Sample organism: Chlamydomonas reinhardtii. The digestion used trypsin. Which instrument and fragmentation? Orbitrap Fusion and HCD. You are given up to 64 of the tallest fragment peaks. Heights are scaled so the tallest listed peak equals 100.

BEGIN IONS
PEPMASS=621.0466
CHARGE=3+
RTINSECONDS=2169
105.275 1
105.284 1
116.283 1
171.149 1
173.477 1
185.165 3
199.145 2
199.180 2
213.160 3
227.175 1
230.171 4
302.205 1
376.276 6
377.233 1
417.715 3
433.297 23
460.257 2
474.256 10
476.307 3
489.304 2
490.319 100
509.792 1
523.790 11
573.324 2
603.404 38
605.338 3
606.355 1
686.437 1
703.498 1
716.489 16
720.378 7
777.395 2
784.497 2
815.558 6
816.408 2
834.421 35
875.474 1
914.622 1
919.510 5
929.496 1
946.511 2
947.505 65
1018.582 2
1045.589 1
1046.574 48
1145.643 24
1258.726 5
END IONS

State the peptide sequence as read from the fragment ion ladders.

Precursor at m/z 621.0466 and 3+, hence neutral mass 1860.118 Da.

For the y series, read from the C-terminus and start from water plus a proton (19.018):
y1 376.276: +357.258 = K(+229.16)
y2 433.297: +57.021 = G
y3 490.319: +57.022 = G
y4 603.404: +113.085 = L/I
y5 716.489: +113.085 = L/I
y6 815.558: +99.069 = V
y7 914.622: +99.064 = V
Gap from the last y ion to MH+: 946.50 = a gap, not read here

The b-ion series, read from the N-terminus, with a start of 1.007 (one proton):
b2 476.307: +475.300 = a gap, perhaps F + V, after taking off the terminal +229.16
b4 720.378: +244.071 = a gap, perhaps D + E, or M(+15.99) + P
b5 777.395: +57.017 = G
b6 834.421: +57.026 = G
b7 947.505: +113.084 = L/I
b8 1046.574: +99.069 = V
b9 1145.643: +99.069 = V
b10 1258.726: +113.083 = L/I

Putting the steps together: (475.300 Da)(244.071 Da)GGLVVLLGGK(+229.16). This is not a full sequence. I and L are not distinguished.

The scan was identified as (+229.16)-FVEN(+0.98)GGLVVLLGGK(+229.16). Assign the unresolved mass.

- (+229.16)-FV: calculated 475.300, observed 475.300
- EN(+0.98): calculated 244.070, observed 244.071
Whole peptide: calculated 1860.113 Da, measured 1860.118.

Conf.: 98%
Peak annotations: 171.149: VV-28 internal, 185.165: LV-28 internal, 199.145: VV internal, 199.180: LL-28 internal, 213.160: LV internal, 227.175: LL internal, 230.171: whole tag, 302.205: y4^2+, 376.276: y1, 433.297: y2, 476.307: b2, 490.319: y3, 603.404: y4, 716.489: y5, 720.378: b4, 777.395: b5, 815.558: y6, 816.408: b6-18, 834.421: b6, 914.622: y7, 919.510: a7, 929.496: b7-18, 947.505: b7, 1018.582: a8, 1046.574: b8, 1145.643: b9, 1258.726: b10